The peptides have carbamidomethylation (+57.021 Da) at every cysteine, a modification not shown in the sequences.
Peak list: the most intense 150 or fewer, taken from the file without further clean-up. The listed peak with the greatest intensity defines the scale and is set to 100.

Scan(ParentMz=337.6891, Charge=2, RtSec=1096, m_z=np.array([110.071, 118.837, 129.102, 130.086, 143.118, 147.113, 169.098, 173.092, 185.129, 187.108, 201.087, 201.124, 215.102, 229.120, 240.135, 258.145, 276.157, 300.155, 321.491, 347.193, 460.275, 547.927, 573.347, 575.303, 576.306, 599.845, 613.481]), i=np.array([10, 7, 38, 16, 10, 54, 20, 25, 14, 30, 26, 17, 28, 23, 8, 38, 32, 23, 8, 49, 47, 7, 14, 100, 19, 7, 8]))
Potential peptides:
1) DVVITGA (low, 60%)
2) none of these (low, 40%)
Observed mass: 673.364 Da
What each peak is: 460.275 = y5, 215.102 = b2, 187.108 = a2

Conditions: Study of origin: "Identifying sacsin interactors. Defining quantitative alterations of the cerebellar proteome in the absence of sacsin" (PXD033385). The study covers Homo sapiens and Mus musculus. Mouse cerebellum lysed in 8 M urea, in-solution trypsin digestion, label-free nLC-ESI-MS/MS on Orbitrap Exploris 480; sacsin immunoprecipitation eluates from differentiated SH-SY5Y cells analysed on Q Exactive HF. Proteins were proteolysed with trypsin. Fragment ions were generated by HCD.